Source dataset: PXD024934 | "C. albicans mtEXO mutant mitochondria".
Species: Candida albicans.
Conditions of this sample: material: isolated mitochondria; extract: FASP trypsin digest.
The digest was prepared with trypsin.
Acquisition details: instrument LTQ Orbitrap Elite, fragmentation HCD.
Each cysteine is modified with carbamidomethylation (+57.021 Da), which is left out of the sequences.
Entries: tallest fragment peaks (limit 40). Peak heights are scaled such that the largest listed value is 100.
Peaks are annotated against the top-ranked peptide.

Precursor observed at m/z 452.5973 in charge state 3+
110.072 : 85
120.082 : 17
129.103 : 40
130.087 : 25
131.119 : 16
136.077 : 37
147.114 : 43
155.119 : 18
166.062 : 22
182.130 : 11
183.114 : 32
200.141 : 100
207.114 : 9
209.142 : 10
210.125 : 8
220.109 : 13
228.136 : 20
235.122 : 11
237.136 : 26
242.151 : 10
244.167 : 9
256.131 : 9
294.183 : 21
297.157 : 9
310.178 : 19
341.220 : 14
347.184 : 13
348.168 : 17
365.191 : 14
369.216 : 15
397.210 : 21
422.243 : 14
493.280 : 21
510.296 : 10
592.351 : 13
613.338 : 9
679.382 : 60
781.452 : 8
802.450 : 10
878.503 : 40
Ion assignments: 147.114 y1 | 310.178 y2 | 397.210 y3 | 510.296 y4 | 781.452 y7 | 878.503 y8 | 242.151 b2 | 341.220 b3 | 129.103 y1-H2O | 130.087 y1-NH3 | 613.338 y11-NH3²⁺ | 256.131 internal PTG | 369.216 internal PTGL | 110.072 H immonium | 136.077 Y immonium
Potential peptides: {"IQVHPTGLISYK": "99%"}
Mods: none
Error: +6.8 ppm
Explained intensity: 43%
Cleavages seen: 8 of 11
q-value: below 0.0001
Organism: Candida albicans
Order not fixed by the main ion series: I1-Q2, T6-L8